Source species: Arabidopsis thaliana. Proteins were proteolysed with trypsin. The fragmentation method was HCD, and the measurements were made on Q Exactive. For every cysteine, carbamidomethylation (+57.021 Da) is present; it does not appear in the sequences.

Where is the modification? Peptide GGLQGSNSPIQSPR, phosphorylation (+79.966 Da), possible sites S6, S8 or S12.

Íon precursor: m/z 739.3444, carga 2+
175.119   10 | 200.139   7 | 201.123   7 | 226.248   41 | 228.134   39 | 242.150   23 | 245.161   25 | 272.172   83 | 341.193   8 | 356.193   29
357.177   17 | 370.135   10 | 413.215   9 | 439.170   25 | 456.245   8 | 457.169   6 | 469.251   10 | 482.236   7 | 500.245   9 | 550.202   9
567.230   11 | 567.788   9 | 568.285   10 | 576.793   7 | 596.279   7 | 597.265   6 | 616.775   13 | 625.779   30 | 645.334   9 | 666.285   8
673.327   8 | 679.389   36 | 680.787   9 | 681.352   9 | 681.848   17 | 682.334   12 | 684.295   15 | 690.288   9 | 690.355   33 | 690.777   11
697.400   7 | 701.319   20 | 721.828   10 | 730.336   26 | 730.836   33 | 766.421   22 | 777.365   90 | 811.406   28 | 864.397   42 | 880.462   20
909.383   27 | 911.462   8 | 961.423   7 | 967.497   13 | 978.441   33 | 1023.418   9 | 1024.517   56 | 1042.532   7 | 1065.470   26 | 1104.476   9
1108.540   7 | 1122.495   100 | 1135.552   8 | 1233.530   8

The modified residue is S12: GGLQGSNSPIQS(ph)PR. y3 at 439.170, b8 at 701.319 and y6 at 777.365 can be matched with the modification on S12, but not with it on S8. On the basis of y6 at 777.365, y7 at 864.397 and y8 at 978.441, the site that fits is S12, not S6.

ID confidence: high, 99%
Interpreted peaks: y1 = 175.119; a3 = 200.139; b3 = 228.134; int LQ = 242.150; y2 = 272.172; y3-98 = 341.193; b4 = 356.193; b5 = 413.215; y3 = 439.170; y4-98 = 469.251; b6-18 = 482.236; b6 = 500.245; y4-17 = 550.202; y4 = 567.230; y11-98^2+ = 576.793; b7-18 = 596.279; b7-17 = 597.265; y11-18^2+ = 616.775; y11^2+ = 625.779; a8 = 673.327; y6-98 = 679.389; b8-17 = 684.295; p-98^2+ = 690.355; b8 = 701.319; p-18^2+ = 730.336; p-17^2+ = 730.836; y7-98 = 766.421; y6 = 777.365; y7 = 864.397; y8-98 = 880.462; b10 = 911.462; y8-17 = 961.423; y9-98 = 967.497; y8 = 978.441; y10-98 = 1024.517; y9 = 1065.470; y10-18 = 1104.476; b12-98 = 1108.540; y10 = 1122.495; y11-17 = 1233.530